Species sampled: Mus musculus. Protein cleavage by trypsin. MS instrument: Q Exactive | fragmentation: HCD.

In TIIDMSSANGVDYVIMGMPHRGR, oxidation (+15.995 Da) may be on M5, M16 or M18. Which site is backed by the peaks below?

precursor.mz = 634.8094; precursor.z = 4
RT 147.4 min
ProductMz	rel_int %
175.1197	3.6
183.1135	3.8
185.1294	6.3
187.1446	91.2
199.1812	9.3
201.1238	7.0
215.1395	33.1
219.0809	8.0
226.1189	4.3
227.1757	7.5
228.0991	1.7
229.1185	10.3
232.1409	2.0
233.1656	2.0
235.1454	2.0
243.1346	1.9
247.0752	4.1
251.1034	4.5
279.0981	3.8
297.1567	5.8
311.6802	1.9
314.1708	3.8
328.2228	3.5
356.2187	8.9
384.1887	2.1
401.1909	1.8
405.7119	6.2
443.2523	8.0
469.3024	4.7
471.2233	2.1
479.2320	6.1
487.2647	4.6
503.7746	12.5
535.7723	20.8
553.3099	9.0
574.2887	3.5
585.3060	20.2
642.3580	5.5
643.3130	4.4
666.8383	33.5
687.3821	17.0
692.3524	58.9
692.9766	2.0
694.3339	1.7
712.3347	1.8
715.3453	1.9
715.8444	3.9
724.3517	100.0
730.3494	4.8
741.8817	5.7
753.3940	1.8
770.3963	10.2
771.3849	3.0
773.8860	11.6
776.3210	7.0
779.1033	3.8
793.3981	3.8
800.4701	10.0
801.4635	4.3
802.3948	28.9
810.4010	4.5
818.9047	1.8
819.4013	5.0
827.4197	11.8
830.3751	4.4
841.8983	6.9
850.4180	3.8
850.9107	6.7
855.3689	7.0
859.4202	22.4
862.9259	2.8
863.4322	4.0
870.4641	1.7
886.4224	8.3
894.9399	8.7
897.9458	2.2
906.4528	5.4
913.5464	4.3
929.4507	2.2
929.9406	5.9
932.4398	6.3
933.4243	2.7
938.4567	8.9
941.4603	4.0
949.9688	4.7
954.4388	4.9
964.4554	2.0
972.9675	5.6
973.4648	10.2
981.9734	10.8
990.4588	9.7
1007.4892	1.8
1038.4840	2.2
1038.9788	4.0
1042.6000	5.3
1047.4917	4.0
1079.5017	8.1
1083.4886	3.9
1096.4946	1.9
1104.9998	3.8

Site assignment: M16 (TIIDMSSANGVDYVIM(+15.99)GMPHRGR). When tested against y7^2 at 405.7119 and y6 at 753.3940, the placement at M16 holds and the placement at M18 does not. The ion evidence from y11^2 at 666.8383, y12^2 at 724.3517 and y14^2 at 802.3948 matches a modified M16 and not a modification on M5.

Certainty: 98%
Matched peaks: y1 = 175.1197, a2 = 187.1446, internal-II-28 = 199.1812, internal-ID-28 = 201.1238, b2 = 215.1395, internal-MS = 219.0809, internal-II = 227.1757, internal-ID = 229.1185, y2 = 232.1409, internal-DM = 247.0752, internal-DY-28 = 251.1034, internal-DY = 279.0981, y5^2 = 311.6802, b3 = 328.2228, y7^2 = 405.7119, b4 = 443.2523, y8^2 = 479.2320, y9-64^2 = 503.7746, y9^2 = 535.7723, y10-64^2 = 553.3099, b5 = 574.2887, y10^2 = 585.3060, b6-18 = 643.3130, y11^2 = 666.8383, y12-64^2 = 692.3524, y12-18^2 = 715.3453, y12-17^2 = 715.8444, y12^2 = 724.3517, b7-18 = 730.3494, y13-64^2 = 741.8817, y6 = 753.3940, y14-64^2 = 770.3963, y13^2 = 773.8860, y7-17 = 793.3981, y14^2 = 802.3948, b8 = 819.4013, y15-64^2 = 827.4197, y15-18^2 = 850.4180, y15-17^2 = 850.9107, y15^2 = 859.4202, y16-17^2 = 886.4224, y16^2 = 894.9399, y17-64^2 = 906.4528, y17-18^2 = 929.4507, y17-17^2 = 929.9406, b9 = 933.4243, y17^2 = 938.4567, y18-64^2 = 949.9688, y18-18^2 = 972.9675, y18-17^2 = 973.4648, y18^2 = 981.9734, b10 = 990.4588, y19-18^2 = 1038.4840, y19-17^2 = 1038.9788, y19^2 = 1047.4917, y20-17^2 = 1096.4946, y20^2 = 1104.9998